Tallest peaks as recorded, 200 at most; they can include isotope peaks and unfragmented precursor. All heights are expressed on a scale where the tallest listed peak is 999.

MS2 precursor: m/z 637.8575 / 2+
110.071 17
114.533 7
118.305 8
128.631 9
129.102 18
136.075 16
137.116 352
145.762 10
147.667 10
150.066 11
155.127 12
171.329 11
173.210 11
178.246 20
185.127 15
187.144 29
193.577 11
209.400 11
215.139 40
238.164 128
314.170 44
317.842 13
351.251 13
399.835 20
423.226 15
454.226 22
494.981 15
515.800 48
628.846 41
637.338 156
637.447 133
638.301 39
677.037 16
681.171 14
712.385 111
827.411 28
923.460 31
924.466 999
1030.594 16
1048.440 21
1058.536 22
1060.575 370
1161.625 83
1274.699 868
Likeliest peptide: ITK[Label:13C(6)15N(2)]PDGIVEER[Label:13C(6)15N(4)]
Conf.: secure
Modified residues: a heavy SILAC label on K3 and a heavy SILAC label on R11
Elemental formula: C42[13C]12H93N9[15N]6O19
Calculated monoisotopic mass: 1273.6997 Da
Backbone bonds with an ion: 7 of 10
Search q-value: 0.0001
Protein match: HCLS1-associated protein X-1 (HAX1, O00165)
Protein positions: 216-226
Protein's organism: Homo sapiens
Residues the ladder does not order: G6-E9
Labelled peaks: 185.127: y1 | 187.144: a2 | 215.139: b2 | 238.164: int TK[Label:13C(6)15N(2)] | 314.170: y2 | 351.251: b3 | 454.226: y8-NH3 2+ | 628.846: precursor-H2O 2+ | 712.385: y6 | 827.411: y7 | 924.466: y8 | 1060.575: y9 | 1161.625: y10 | 1274.699: precursor

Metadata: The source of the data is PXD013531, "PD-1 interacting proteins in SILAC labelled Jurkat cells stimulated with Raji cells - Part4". Sample organism: Homo sapiens. The digestion used trypsin. Acquisition instrument: Orbitrap Fusion Lumos. Note that fragments of known charge are reported as if singly charged.